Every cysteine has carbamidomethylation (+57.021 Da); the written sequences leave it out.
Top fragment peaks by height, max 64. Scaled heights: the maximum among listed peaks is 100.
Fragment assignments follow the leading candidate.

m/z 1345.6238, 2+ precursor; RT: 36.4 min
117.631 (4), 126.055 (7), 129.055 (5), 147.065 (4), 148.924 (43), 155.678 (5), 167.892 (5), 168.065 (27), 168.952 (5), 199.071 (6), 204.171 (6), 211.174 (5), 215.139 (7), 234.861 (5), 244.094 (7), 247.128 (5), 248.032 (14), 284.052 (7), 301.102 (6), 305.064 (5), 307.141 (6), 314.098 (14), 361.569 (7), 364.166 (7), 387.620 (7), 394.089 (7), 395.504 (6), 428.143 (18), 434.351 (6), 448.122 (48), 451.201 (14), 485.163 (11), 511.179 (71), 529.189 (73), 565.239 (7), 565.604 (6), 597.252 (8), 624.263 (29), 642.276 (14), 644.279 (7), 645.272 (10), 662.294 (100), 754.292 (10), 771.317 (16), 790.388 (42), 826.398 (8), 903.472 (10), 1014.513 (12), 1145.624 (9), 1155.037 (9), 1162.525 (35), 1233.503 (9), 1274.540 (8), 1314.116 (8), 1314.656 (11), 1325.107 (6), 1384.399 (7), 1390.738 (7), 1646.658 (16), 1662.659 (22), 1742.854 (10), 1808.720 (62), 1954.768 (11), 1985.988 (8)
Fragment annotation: 307.141 (y2 +CK); 364.166 (y3 +G); 451.201 (y4 +S); 565.239 (y5 +N); 662.294 (y6 +P); 790.388 (y7 +K); 903.472 (y8 +I); 199.071 (b2 +[Delta:H(2)C(2)]-DG); 314.098 (b3 +D); 428.143 (b4 +N); 529.189 (b5 +T); 642.276 (b6 +I); 771.317 (b7 +E); 644.279 (y6-18); 645.272 (y6-17); 1014.513 (y9-17); 1742.854 (y16-64); 511.179 (b5-18); 624.263 (b6-18); 754.292 (b7-17); 1155.037 (b21-18^2+); 215.139 (int TI); 244.094 (int NE)
Assignment: [Delta:H(2)C(2)]-DGDNTIELNEANSM[Oxidation]IQIKPNSGCK, 85%
Modifications: an acetaldehyde adduct on the N-terminus and oxidation on M14
Matched intensity: 50%
Bond coverage: 13 of 23
Neutral mass: 2689.233 Da
Order taken from the database: D1-G2, L8-Q16, C23-K24

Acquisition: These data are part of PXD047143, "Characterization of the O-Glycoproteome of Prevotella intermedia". Source species: Prevotella intermedia ATCC 25611 = DSM 20706. Recorded for this sample: strain: ATCC 25611. Proteins were proteolysed with trypsin. Mass spectrometer: Orbitrap Fusion Lumos.